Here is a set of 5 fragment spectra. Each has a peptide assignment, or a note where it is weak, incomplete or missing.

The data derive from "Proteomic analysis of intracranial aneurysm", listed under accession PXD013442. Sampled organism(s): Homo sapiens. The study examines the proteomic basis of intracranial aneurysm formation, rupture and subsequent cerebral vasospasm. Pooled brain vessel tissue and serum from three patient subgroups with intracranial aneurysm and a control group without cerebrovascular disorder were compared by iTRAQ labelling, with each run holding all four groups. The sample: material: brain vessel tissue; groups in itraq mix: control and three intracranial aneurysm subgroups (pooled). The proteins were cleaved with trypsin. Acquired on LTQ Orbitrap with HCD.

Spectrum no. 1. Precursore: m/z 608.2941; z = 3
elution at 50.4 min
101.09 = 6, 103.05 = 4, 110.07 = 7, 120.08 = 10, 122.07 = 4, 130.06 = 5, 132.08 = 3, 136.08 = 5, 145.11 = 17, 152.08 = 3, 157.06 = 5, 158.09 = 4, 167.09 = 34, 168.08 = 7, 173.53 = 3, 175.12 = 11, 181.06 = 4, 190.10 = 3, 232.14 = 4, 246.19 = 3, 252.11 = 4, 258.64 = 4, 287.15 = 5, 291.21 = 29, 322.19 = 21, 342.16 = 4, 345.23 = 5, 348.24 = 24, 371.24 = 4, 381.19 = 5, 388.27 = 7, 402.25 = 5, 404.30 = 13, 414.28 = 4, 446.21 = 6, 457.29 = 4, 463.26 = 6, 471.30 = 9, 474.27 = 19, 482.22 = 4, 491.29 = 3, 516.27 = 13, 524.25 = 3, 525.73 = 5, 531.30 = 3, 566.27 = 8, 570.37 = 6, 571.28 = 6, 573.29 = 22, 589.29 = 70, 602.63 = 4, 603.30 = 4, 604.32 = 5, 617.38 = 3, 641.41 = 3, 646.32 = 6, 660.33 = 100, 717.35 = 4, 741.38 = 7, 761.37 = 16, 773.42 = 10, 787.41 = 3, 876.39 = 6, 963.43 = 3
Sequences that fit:
1. [iTRAQ4plex]-SLEDALSSDTSGH[Carbamidomethyl]FR: toss-up, 45%
2. something unlisted: toss-up, 55%
Measured neutral mass: 1821.860 Da
Peak labels:
101.09 = 6 = ?, 103.05 = 4 = ?, 110.07 = 7 = Imm-H, 120.08 = 10 = Imm-F, 122.07 = 4 = ?, 130.06 = 5 = ?, 132.08 = 3 = ?, 136.08 = 5 = ?, 145.11 = 17 = cleaved tag, 152.08 = 3 = ?, 157.06 = 5 = ?, 158.09 = 4 = y1-NH3, 167.09 = 34 = ?, 168.08 = 7 = ?, 173.53 = 3 = ?, 175.12 = 11 = y1, 181.06 = 4 = ?, 190.10 = 3 = ?, 232.14 = 4 = b1, 246.19 = 3 = ?, 252.11 = 4 = internal-GH[Carbamidomethyl], 258.64 = 4 = y3++, 287.15 = 5 = y4++, 291.21 = 29 = ?, 322.19 = 21 = y2, 342.16 = 4 = internal-H[Carbamidomethyl]F, 345.23 = 5 = b2, 348.24 = 24 = ?, 371.24 = 4 = ?, 381.19 = 5 = y6++, 388.27 = 7 = ?, 402.25 = 5 = ?, 404.30 = 13 = ?, 414.28 = 4 = ?, 446.21 = 6 = ?, 457.29 = 4 = ?, 463.26 = 6 = ?, 471.30 = 9 = ?, 474.27 = 19 = b3, 482.22 = 4 = y8++, 491.29 = 3 = ?, 516.27 = 13 = y3, 524.25 = 3 = ?, 525.73 = 5 = y9++, 531.30 = 3 = ?, 566.27 = 8 = ?, 570.37 = 6 = ?, 571.28 = 6 = b4-H2O, 573.29 = 22 = y4, 589.29 = 70 = b4, 602.63 = 4 = ?, 603.30 = 4 = ?, 604.32 = 5 = ?, 617.38 = 3 = ?, 641.41 = 3 = ?, 646.32 = 6 = ?, 660.33 = 100 = b5, 717.35 = 4 = ?, 741.38 = 7 = ?, 761.37 = 16 = y6, 773.42 = 10 = b6, 787.41 = 3 = ?, 876.39 = 6 = y7, 963.43 = 3 = y8

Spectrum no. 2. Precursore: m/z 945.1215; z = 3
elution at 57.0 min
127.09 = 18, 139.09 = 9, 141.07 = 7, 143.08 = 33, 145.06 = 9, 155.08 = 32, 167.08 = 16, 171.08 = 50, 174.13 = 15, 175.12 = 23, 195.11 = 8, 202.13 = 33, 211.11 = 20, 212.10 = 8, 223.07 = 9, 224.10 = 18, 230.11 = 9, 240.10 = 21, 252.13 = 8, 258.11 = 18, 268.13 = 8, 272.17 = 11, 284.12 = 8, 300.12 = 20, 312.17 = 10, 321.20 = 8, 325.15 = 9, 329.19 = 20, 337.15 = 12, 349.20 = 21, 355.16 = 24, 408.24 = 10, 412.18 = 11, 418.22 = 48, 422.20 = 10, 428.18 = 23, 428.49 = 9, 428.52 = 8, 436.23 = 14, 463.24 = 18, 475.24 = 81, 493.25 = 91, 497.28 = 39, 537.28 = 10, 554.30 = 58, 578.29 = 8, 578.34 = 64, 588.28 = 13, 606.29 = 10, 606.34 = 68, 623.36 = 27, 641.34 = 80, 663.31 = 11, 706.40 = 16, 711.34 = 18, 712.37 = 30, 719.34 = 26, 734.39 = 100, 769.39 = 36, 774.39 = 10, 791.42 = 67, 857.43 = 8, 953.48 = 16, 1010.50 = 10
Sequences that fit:
1. [iTRAQ4plex]-GFSGLQGPP[Oxidation]GPPGSP[Oxidation]GEQGPSGASGPAGPR: long shot, 25%
2. [iTRAQ4plex]-GFSGLQGPP[Oxidation]GPP[Oxidation]GSPGEQGPSGASGPAGPR: long shot, 25%
3. [iTRAQ4plex]-GFSGLQGPPGPP[Oxidation]GSP[Oxidation]GEQGPSGASGPAGPR: long shot, 15%
4. something unlisted: long shot, 35%
Too few site-determining ions to place the modification firmly.
Measured neutral mass: 2832.343 Da
Peak labels under the best match:
127.09 = 18 = internal-GP-CO, 139.09 = 9 = ?, 141.07 = 7 = ?, 143.08 = 33 = internal-P[Oxidation]G-CO, 145.06 = 9 = internal-SG, 155.08 = 32 = internal-GP, 167.08 = 16 = ?, 171.08 = 50 = internal-P[Oxidation]G, 174.13 = 15 = a1, 175.12 = 23 = y1, 195.11 = 8 = internal-PP, 202.13 = 33 = b1, 211.11 = 20 = internal-PP[Oxidation], 212.10 = 8 = ?, 223.07 = 9 = ?, 224.10 = 18 = ?, 230.11 = 9 = internal-EQ-CO, 240.10 = 21 = internal-EQ-H2O, 252.13 = 8 = internal-GPP, 258.11 = 18 = internal-EQ, 268.13 = 8 = internal-GPP[Oxidation], 272.17 = 11 = y2, 284.12 = 8 = ?, 300.12 = 20 = internal-P[Oxidation]GE, 312.17 = 10 = y3-NH3, 321.20 = 8 = a2, 325.15 = 9 = internal-GPP[Oxidation]G, 329.19 = 20 = y3, 337.15 = 12 = ?, 349.20 = 21 = b2, 355.16 = 24 = internal-PGSP[Oxidation], 408.24 = 10 = a3, 412.18 = 11 = internal-EQGP, 418.22 = 48 = b3-H2O, 422.20 = 10 = internal-P[Oxidation]GPPG, 428.18 = 23 = internal-P[Oxidation]GEQ, 428.49 = 9 = ?, 428.52 = 8 = ?, 436.23 = 14 = b3, 463.24 = 18 = ?, 475.24 = 81 = b4-H2O, 493.25 = 91 = b4, 497.28 = 39 = y5, 537.28 = 10 = y6-NH3, 554.30 = 58 = y6, 578.29 = 8 = ?, 578.34 = 64 = a5, 588.28 = 13 = ?, 606.29 = 10 = ?, 606.34 = 68 = b5, 623.36 = 27 = ?, 641.34 = 80 = y7, 663.31 = 11 = ?, 706.40 = 16 = a6, 711.34 = 18 = ?, 712.37 = 30 = y8, 719.34 = 26 = y16++, 734.39 = 100 = b6, 769.39 = 36 = y9, 774.39 = 10 = b7-NH3, 791.42 = 67 = b7, 857.43 = 8 = ?, 953.48 = 16 = y11, 1010.50 = 10 = y12

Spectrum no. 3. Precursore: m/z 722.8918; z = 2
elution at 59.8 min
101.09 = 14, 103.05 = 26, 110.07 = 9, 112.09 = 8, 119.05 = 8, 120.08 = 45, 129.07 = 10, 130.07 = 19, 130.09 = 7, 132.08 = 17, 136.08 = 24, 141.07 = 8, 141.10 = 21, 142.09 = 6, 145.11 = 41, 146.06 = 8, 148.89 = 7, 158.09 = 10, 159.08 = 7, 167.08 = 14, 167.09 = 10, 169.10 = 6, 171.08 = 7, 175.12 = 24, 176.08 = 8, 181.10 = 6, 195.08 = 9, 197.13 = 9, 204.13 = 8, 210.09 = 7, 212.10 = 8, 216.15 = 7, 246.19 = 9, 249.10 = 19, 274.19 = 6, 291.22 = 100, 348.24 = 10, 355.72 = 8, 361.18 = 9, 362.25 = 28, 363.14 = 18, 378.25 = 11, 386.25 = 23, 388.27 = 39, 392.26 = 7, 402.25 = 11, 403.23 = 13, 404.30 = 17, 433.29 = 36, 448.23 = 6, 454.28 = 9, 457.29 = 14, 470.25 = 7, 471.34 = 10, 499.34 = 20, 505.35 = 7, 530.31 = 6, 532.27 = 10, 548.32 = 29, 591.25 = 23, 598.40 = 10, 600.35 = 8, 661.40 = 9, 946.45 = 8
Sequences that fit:
1. [iTRAQ4plex]-IQLVEE[Carbamidomethyl]ELDR: long shot, 20%
2. [iTRAQ4plex]-IQLVE[Carbamidomethyl]EELDR: long shot, 20%
3. something unlisted: toss-up, 60%
Too few site-determining ions to place the modification firmly.
Measured neutral mass: 1443.769 Da
Peak labels under the best match:
101.09 = 14 = ?, 103.05 = 26 = ?, 110.07 = 9 = ?, 112.09 = 8 = Imm-R-NH3, 119.05 = 8 = ?, 120.08 = 45 = ?, 129.07 = 10 = ?, 130.07 = 19 = ?, 130.09 = 7 = ?, 132.08 = 17 = ?, 136.08 = 24 = ?, 141.07 = 8 = ?, 141.10 = 21 = ?, 142.09 = 6 = ?, 145.11 = 41 = cleaved tag, 146.06 = 8 = ?, 148.89 = 7 = ?, 158.09 = 10 = y1-NH3, 159.08 = 7 = ?, 167.08 = 14 = ?, 167.09 = 10 = ?, 169.10 = 6 = ?, 171.08 = 7 = ?, 175.12 = 24 = y1, 176.08 = 8 = ?, 181.10 = 6 = ?, 195.08 = 9 = ?, 197.13 = 9 = ?, 204.13 = 8 = ?, 210.09 = 7 = ?, 212.10 = 8 = ?, 216.15 = 7 = ?, 246.19 = 9 = ?, 249.10 = 19 = ?, 274.19 = 6 = ?, 291.22 = 100 = ?, 348.24 = 10 = ?, 355.72 = 8 = ?, 361.18 = 9 = ?, 362.25 = 28 = ?, 363.14 = 18 = ?, 378.25 = 11 = ?, 386.25 = 23 = b2, 388.27 = 39 = ?, 392.26 = 7 = ?, 402.25 = 11 = ?, 403.23 = 13 = y3, 404.30 = 17 = ?, 433.29 = 36 = ?, 448.23 = 6 = ?, 454.28 = 9 = ?, 457.29 = 14 = ?, 470.25 = 7 = ?, 471.34 = 10 = a3, 499.34 = 20 = b3, 505.35 = 7 = ?, 530.31 = 6 = ?, 532.27 = 10 = y4, 548.32 = 29 = ?, 591.25 = 23 = ?, 598.40 = 10 = b4, 600.35 = 8 = ?, 661.40 = 9 = ?, 946.45 = 8 = y7

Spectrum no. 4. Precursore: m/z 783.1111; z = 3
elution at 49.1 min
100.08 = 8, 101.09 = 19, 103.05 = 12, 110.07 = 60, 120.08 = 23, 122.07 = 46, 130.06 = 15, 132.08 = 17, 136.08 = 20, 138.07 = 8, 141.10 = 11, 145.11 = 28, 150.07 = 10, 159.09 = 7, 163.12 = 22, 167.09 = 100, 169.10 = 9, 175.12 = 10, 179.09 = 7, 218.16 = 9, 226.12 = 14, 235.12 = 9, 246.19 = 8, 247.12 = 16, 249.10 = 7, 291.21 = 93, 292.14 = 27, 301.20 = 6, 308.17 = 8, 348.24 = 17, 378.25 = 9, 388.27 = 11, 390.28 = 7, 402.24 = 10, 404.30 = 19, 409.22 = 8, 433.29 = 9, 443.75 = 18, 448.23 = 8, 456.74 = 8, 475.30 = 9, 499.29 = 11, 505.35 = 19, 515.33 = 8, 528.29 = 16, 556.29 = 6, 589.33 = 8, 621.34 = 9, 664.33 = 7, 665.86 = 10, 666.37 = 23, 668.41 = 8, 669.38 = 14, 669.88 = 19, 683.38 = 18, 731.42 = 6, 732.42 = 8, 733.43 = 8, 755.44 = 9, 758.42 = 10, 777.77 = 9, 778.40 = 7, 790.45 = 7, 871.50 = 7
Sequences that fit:
1. [iTRAQ4plex]-WK[iTRAQ4plex]EATIPGH[Carbamidomethyl]LNSYTIK[iTRAQ4plex]: likely, 70%
2. something unlisted: long shot, 30%
Measured neutral mass: 2346.311 Da
Peak labels:
100.08 = 8 = ?, 101.09 = 19 = ?, 103.05 = 12 = ?, 110.07 = 60 = Imm-H, 120.08 = 23 = ?, 122.07 = 46 = ?, 130.06 = 15 = ?, 132.08 = 17 = ?, 136.08 = 20 = Imm-Y, 138.07 = 8 = ?, 141.10 = 11 = ?, 145.11 = 28 = cleaved tag, 150.07 = 10 = ?, 159.09 = 7 = Imm-W, 163.12 = 22 = ?, 167.09 = 100 = ?, 169.10 = 9 = ?, 175.12 = 10 = ?, 179.09 = 7 = ?, 218.16 = 9 = ?, 226.12 = 14 = ?, 235.12 = 9 = ?, 246.19 = 8 = ?, 247.12 = 16 = ?, 249.10 = 7 = ?, 291.21 = 93 = y1, 292.14 = 27 = ?, 301.20 = 6 = ?, 308.17 = 8 = ?, 348.24 = 17 = ?, 378.25 = 9 = ?, 388.27 = 11 = ?, 390.28 = 7 = ?, 402.24 = 10 = b4++, 404.30 = 19 = y2, 409.22 = 8 = ?, 433.29 = 9 = ?, 443.75 = 18 = b5-H2O++, 448.23 = 8 = ?, 456.74 = 8 = ?, 475.30 = 9 = ?, 499.29 = 11 = ?, 505.35 = 19 = y3, 515.33 = 8 = ?, 528.29 = 16 = ?, 556.29 = 6 = ?, 589.33 = 8 = ?, 621.34 = 9 = ?, 664.33 = 7 = ?, 665.86 = 10 = y10++, 666.37 = 23 = ?, 668.41 = 8 = y4, 669.38 = 14 = ?, 669.88 = 19 = ?, 683.38 = 18 = b9++, 731.42 = 6 = b10-NH3++, 732.42 = 8 = b3, 733.43 = 8 = ?, 755.44 = 9 = y5, 758.42 = 10 = ?, 777.77 = 9 = ?, 778.40 = 7 = ?, 790.45 = 7 = ?, 871.50 = 7 = ?

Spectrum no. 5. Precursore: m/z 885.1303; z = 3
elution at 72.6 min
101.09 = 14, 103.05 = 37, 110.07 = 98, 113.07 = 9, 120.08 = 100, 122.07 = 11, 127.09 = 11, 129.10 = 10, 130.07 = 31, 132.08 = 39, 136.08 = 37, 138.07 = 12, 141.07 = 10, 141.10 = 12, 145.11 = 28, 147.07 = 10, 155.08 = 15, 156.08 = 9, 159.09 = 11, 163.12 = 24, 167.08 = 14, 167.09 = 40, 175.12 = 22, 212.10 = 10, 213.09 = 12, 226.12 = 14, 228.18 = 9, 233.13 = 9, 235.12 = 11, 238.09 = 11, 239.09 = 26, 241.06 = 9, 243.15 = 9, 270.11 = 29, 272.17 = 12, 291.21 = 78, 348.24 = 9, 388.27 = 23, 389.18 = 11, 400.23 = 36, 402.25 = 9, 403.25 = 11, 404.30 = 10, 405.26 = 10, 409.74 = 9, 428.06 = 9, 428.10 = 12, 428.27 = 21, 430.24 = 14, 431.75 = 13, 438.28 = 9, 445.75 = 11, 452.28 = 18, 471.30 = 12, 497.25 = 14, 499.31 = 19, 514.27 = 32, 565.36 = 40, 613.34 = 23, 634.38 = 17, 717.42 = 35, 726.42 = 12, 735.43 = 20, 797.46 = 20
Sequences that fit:
1. [iTRAQ4plex]-H[Carbamidomethyl]LISTHFAPGDFQGFALVNPQR: toss-up, 40%
2. something unlisted: toss-up, 60%
Measured neutral mass: 2652.369 Da
Peak labels:
101.09 = 14 = ?, 103.05 = 37 = ?, 110.07 = 98 = Imm-H, 113.07 = 9 = ?, 120.08 = 100 = Imm-F, 122.07 = 11 = ?, 127.09 = 11 = ?, 129.10 = 10 = ?, 130.07 = 31 = ?, 132.08 = 39 = ?, 136.08 = 37 = ?, 138.07 = 12 = ?, 141.07 = 10 = ?, 141.10 = 12 = ?, 145.11 = 28 = cleaved tag, 147.07 = 10 = ?, 155.08 = 15 = ?, 156.08 = 9 = ?, 159.09 = 11 = ?, 163.12 = 24 = ?, 167.08 = 14 = ?, 167.09 = 40 = ?, 175.12 = 22 = y1, 212.10 = 10 = ?, 213.09 = 12 = ?, 226.12 = 14 = internal-APG, 228.18 = 9 = ?, 233.13 = 9 = ?, 235.12 = 11 = ?, 238.09 = 11 = ?, 239.09 = 26 = ?, 241.06 = 9 = ?, 243.15 = 9 = ?, 270.11 = 29 = internal-PGD, 272.17 = 12 = ?, 291.21 = 78 = ?, 348.24 = 9 = ?, 388.27 = 23 = ?, 389.18 = 11 = ?, 400.23 = 36 = y3, 402.25 = 9 = ?, 403.25 = 11 = ?, 404.30 = 10 = ?, 405.26 = 10 = ?, 409.74 = 9 = ?, 428.06 = 9 = ?, 428.10 = 12 = ?, 428.27 = 21 = ?, 430.24 = 14 = ?, 431.75 = 13 = ?, 438.28 = 9 = ?, 445.75 = 11 = b6++, 452.28 = 18 = b2, 471.30 = 12 = ?, 497.25 = 14 = y4-NH3, 499.31 = 19 = ?, 514.27 = 32 = y4, 565.36 = 40 = b3, 613.34 = 23 = y5, 634.38 = 17 = b4-H2O, 717.42 = 35 = ?, 726.42 = 12 = y6, 735.43 = 20 = b5-H2O, 797.46 = 20 = y7